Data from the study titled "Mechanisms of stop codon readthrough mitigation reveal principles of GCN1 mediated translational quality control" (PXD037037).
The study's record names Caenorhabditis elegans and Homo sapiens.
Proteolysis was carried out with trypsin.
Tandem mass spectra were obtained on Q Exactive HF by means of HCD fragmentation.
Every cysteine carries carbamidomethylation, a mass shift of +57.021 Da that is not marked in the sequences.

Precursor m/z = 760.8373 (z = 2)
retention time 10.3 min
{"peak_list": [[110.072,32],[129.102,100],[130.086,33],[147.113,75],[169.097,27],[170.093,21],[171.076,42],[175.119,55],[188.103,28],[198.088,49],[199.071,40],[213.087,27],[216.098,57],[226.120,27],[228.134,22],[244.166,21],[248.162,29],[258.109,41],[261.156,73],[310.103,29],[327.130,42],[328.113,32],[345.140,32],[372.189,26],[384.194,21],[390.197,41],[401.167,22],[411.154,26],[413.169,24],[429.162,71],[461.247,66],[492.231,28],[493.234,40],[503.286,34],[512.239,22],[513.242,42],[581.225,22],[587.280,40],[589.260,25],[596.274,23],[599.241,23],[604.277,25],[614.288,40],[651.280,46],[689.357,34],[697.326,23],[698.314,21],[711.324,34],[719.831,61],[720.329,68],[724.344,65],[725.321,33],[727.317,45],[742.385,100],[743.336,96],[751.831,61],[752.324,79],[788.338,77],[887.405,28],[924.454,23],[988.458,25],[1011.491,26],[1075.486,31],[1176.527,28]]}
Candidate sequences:
1. QSETSTVHNM[Oxidation]ENK 99%
Elemental formula: C59H97N19O26S
Calculated monoisotopic mass: 1519.6573 Da
Matched intensity: 46%
Bond coverage: 10 of 12
Organism: Caenorhabditis elegans
Peaks accounted for:
Imm-H: 110.07
y1-H2O+: 129.10
y1-NH3+: 130.09
y1+: 147.11
a2+: 188.10
b2-H2O+: 198.09
b2-NH3+: 199.07
b2+: 216.10
y2+: 261.16
b3-H2O+: 327.13
b3-NH3+: 328.11
b3+: 345.14
y3-H2O+: 372.19
y3+: 390.20
b4-NH3+: 429.16
y5-CH4SO+: 587.28
y5+: 651.28
prec-H2O++: 751.83
prec-NH3++: 752.32
y6+: 788.34
y7+: 887.41
y8-CH4SO+: 924.45
y8+: 988.46
y9-CH4SO+: 1011.49
y9+: 1075.49
y10+: 1176.53